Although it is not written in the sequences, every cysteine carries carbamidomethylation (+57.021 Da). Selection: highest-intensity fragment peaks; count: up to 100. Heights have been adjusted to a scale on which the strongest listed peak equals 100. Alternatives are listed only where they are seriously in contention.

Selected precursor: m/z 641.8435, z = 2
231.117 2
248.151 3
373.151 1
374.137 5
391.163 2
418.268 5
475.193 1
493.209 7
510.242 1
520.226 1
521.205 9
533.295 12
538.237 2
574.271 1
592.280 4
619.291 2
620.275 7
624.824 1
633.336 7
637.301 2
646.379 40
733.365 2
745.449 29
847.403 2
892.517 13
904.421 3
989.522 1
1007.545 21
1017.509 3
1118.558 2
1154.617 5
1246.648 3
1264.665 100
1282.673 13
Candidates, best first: {"QFDFVIDGITK": "99%"}
Elemental formula: C60H91N13O18; Calculated mass: 1281.6605 Da; Measured neutral mass: 1281.672 Da; Order not fixed by the main ion series: G8-K11
Ion assignments:
y6	646.38
y7	745.45
y9	1007.55
y8	892.52
precursor	1282.67
y5	533.30
b4-NH3	521.21
b5-NH3	620.28
y10	1154.62
b3-NH3	374.14
y4	418.27
b8-H2O	904.42
b9-H2O	1017.51
b3	391.16
b7-H2O	847.40
b6-NH3	733.37
b5	637.30
b5-H2O	619.29
b10-H2O	1118.56
b4	538.24
b3-H2O	373.15
b4-H2O	520.23

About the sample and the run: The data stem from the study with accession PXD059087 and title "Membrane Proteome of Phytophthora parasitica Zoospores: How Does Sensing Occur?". organism=Phytophthora nicotianae. Conditions of this sample: material: zoospore flagella membrane fraction; time: zoospore stage; medium: V8 liquid medium, then 2% water agar for 7 days, zoospores released in water; extract: membrane-enriched (Mem-PER), SDS-PAGE gel band in-gel tryptic digest. The digestion used trypsin. The spectra were recorded on timsTOF Pro.